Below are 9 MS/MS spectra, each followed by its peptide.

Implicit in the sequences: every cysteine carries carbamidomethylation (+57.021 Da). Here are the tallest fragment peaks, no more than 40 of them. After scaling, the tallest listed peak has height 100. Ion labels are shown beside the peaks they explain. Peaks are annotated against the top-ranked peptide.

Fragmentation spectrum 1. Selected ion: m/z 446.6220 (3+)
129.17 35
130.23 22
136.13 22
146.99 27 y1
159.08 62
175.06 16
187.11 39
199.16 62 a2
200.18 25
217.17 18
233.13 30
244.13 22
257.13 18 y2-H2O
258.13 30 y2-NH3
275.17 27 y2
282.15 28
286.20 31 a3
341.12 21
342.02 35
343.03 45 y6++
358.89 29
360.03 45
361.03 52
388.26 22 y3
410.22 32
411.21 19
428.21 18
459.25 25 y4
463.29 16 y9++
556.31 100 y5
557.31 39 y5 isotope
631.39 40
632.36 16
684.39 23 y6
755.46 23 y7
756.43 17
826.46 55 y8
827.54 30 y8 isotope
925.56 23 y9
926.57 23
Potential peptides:
- IISVVAAKPALQK (prob. 99%)

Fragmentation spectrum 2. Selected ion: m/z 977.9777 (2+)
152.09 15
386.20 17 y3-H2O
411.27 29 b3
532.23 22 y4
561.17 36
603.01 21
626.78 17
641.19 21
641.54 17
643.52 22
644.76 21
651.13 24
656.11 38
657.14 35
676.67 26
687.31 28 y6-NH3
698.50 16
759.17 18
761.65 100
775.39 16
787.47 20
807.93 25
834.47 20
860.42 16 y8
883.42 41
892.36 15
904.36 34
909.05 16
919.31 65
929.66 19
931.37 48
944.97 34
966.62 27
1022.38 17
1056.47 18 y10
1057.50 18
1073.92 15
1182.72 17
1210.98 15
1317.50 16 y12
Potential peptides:
- ICHLNTCPVGVATQQEK (prob. 90%)

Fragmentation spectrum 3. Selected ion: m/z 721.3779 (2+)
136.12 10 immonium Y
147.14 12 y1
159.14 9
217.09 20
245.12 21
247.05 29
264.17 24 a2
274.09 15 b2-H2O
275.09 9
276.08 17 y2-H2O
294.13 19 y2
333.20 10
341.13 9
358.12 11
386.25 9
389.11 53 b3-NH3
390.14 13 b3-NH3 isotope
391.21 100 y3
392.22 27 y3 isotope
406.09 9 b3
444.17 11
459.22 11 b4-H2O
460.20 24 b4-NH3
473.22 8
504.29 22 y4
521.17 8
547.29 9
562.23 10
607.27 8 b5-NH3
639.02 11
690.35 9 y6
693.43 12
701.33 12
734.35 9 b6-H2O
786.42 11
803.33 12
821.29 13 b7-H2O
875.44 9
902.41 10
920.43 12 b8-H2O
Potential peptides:
- QYNAFQSVIPFK (prob. 99%)

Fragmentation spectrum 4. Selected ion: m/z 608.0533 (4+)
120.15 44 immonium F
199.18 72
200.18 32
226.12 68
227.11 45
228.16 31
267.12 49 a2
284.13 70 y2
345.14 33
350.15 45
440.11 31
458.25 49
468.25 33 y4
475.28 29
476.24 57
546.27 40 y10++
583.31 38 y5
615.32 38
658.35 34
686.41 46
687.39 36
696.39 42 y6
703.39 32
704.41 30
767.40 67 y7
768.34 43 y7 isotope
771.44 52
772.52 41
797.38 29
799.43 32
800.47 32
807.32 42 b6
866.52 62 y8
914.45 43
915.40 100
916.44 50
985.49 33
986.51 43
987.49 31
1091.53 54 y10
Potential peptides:
- FFPHDYPGETFPQVAIDALHK (prob. 90%)

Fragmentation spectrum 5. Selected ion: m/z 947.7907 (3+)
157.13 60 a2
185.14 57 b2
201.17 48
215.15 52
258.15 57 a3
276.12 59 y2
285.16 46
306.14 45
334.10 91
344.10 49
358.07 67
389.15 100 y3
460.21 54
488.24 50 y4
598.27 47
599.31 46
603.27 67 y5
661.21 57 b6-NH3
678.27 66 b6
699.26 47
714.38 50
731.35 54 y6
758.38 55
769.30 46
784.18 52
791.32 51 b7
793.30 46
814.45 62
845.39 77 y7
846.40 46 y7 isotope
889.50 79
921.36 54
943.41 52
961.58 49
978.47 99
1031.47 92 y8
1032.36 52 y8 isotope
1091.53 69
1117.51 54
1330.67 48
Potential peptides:
- LATDYNITLNSLGFGDDWNQDVLEK (prob. 90%)

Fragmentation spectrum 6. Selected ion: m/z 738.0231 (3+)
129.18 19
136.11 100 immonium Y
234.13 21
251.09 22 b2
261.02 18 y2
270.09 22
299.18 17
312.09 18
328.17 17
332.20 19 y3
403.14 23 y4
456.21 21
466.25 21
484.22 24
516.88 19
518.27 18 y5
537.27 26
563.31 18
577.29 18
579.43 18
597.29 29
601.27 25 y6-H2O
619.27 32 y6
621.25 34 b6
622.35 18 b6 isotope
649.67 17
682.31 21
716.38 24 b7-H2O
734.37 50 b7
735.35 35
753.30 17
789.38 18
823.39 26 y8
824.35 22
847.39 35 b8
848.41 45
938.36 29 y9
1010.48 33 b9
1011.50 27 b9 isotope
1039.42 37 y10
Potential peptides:
- LHPGDTIIYYTDGFTDAANK (prob. 99%)

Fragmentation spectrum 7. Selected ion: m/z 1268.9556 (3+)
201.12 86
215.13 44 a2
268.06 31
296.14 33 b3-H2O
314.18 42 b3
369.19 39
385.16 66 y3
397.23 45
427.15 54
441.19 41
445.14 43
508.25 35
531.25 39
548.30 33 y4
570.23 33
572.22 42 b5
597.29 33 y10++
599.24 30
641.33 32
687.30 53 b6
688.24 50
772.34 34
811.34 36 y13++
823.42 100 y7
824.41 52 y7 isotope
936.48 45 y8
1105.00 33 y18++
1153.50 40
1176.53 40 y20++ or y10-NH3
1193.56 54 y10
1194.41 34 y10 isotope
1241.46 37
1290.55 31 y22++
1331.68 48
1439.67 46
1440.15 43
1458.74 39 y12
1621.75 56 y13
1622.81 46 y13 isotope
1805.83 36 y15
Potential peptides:
- EIAEEDIEPSIVEAAFQQAIYQHQEIGSMYPLR (prob. 90%)

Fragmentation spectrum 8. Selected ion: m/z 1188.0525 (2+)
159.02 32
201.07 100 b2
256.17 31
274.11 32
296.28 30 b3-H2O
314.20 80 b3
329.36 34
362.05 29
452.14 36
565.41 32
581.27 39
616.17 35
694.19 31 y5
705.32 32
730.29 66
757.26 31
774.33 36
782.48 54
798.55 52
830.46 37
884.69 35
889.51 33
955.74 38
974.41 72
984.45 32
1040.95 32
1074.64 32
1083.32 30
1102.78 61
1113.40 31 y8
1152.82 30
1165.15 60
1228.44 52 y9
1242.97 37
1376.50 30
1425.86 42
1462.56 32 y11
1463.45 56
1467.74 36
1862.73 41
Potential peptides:
- TVLLSPACASFDQYQNFEER (prob. 90%)

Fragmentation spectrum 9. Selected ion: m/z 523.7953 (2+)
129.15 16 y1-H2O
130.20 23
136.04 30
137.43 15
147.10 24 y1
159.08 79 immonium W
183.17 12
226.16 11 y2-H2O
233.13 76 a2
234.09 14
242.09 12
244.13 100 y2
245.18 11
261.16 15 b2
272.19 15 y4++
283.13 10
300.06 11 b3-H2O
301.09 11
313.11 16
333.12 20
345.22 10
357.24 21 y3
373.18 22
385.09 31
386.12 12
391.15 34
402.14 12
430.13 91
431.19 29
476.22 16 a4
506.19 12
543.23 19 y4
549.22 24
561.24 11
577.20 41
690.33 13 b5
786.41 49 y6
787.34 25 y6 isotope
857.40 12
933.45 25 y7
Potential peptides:
- IFGWWIPK (prob. 99%)

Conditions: The sample analysed here came from Trichodesmium erythraeum IMS101. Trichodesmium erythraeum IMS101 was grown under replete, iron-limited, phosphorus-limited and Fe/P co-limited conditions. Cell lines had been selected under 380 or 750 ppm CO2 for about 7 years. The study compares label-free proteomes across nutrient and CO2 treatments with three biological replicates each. Sample details: strain: IMS101. Digestion protease: trypsin. Run on Orbitrap Fusion. Fragments were measured at unit resolution, so match them within 0.5 m/z.